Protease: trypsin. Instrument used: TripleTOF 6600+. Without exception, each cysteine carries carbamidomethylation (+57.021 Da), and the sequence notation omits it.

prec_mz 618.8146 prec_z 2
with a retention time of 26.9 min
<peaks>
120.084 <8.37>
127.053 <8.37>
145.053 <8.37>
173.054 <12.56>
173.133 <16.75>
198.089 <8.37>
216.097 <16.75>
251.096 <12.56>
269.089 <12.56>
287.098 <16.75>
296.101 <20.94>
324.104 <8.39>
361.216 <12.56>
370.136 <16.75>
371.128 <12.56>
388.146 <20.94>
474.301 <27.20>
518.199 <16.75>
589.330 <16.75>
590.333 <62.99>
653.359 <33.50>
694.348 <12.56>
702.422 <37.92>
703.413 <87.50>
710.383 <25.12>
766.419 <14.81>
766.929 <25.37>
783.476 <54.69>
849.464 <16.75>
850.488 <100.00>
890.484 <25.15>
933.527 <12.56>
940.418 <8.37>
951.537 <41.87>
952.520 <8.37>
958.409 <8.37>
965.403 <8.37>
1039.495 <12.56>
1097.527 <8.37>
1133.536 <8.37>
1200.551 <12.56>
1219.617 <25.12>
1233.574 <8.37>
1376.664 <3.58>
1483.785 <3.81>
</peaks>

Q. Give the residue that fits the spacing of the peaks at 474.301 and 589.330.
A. The distance between the peaks is 115.029, which fits the residue mass of aspartate (D), 115.027.

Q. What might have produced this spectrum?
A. {"DGNTFLDLSVR": "almost certain, 99%"}

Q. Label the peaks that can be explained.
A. {"702.422": "y6", "474.301": "y4", "388.146": "b4", "287.098": "b3", "370.136": "b4-H2O", "589.330": "y5", "173.054": "b2", "269.089": "b3-H2O", "361.216": "y3"}